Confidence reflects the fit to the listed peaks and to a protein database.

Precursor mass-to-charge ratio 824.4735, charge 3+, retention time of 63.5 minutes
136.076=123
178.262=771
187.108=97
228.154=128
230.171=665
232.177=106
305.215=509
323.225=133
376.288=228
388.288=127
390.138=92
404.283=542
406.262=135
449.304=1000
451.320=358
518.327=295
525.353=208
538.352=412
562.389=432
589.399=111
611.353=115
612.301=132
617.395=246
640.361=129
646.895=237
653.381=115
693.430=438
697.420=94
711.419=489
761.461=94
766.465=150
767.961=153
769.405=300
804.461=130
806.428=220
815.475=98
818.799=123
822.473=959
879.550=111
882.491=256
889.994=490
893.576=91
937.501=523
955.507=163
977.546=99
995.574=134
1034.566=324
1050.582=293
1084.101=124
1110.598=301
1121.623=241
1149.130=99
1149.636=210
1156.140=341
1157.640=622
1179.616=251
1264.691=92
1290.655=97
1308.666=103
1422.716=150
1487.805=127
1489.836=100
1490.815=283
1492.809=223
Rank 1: unknown
Precursor neutral mass: 2470.399 Da

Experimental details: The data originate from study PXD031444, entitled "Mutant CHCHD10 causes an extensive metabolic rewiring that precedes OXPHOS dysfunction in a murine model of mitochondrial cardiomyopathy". In terms of species, the sample is from Mus musculus. Sample conditions: material: heart. The digesting enzyme was trypsin. Spectra from Orbitrap Fusion Lumos, fragmentation method HCD.